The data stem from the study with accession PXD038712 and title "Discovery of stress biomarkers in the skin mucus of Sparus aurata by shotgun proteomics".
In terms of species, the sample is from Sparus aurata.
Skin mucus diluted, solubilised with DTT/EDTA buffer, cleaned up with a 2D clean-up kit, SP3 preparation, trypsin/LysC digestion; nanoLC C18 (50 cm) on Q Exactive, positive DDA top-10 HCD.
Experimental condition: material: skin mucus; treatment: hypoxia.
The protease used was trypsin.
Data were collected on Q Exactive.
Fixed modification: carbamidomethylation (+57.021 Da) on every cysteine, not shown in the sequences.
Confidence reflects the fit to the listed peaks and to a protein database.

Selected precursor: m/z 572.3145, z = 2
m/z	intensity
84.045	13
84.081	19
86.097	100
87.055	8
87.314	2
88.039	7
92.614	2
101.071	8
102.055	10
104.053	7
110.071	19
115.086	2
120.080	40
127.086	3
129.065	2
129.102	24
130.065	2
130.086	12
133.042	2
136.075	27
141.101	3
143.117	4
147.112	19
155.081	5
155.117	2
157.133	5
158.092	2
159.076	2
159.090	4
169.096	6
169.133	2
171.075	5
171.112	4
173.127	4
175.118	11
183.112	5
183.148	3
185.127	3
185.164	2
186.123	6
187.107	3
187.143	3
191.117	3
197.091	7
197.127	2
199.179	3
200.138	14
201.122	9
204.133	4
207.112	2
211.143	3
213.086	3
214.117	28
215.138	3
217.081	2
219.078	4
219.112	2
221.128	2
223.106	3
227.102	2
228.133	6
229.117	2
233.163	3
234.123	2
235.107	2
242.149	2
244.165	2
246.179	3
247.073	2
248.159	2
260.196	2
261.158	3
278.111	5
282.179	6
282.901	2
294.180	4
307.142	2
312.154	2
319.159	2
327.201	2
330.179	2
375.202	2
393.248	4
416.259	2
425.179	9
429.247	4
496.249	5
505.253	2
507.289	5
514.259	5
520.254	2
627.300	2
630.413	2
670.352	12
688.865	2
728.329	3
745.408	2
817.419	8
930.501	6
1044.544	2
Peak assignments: 86.10 = imm. L/I | 120.08 = imm. F | 214.12 = b2 | 136.08 = imm. Y | 129.10 = y1-H2O | 84.08 = imm. K-NH3 | 147.11 = y1 | 200.14 = internal NL-CO | 670.35 = y5 | 130.09 = y1-NH3 | 425.18 = internal FYN | 817.42 = y6 | 87.06 = imm. N | 197.09 = b2-NH3 | 228.13 = internal NL | 930.50 = y7 | 186.12 = a2 | 278.11 = internal YN | 507.29 = y4 | 514.26 = y8-NH3++ | 393.25 = y3 | 233.16 = internal LF-CO | 246.18 = y2 | 261.16 = internal LF | 375.20 = internal NLF | 1044.54 = y8 | 327.20 = b3
Call: VNLFYNFVK
Reliability: confident
PTMs: none
Theoretical neutral mass: 1142.6124 Da
Precursor error: +1.8 ppm
Bond coverage: 8 of 8
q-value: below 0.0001
Taxon: Sparus aurata
Precursor neutral mass: 1142.614 Da
Residues the ladder does not order: none